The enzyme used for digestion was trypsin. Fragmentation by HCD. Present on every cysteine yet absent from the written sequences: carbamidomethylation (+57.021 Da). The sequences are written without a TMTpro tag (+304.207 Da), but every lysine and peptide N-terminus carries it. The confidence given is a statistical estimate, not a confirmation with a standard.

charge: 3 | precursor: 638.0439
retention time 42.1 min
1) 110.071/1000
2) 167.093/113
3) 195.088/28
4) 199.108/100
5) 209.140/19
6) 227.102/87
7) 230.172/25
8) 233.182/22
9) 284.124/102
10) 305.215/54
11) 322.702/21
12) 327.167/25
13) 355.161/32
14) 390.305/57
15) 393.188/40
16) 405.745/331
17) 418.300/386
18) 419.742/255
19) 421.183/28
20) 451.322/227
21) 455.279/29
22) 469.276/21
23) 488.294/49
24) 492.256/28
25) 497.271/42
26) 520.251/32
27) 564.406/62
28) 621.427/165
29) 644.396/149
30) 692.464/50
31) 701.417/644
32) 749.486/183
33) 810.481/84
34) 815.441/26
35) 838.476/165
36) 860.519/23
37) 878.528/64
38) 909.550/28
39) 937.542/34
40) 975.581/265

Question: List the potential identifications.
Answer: LPEGHVPEGAGLK, probability 99%

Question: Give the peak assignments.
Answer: 110.071 -> imm. H | 167.093 -> GH-CO internal | 195.088 -> GH internal | 199.108 -> PE-CO internal | 227.102 -> PE internal | 284.124 -> PEG internal | 305.215 -> intact tag | 355.161 -> PEGA internal | 390.305 -> a1+ | 418.300 -> b1+ | 419.742 -> b5++ | 421.183 -> PEGH internal | 451.322 -> y1+ | 469.276 -> b6++ | 488.294 -> y7++ | 520.251 -> PEGHV internal | 564.406 -> y2+ | 621.427 -> y3+ | 644.396 -> b3+ | 692.464 -> y4+ | 701.417 -> b4+ | 749.486 -> y5+ | 810.481 -> a5+ | 838.476 -> b5+ | 860.519 -> y6-H2O+ | 878.528 -> y6+ | 909.550 -> a6+ | 937.542 -> b6+ | 975.581 -> y7+

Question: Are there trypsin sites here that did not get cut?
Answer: None.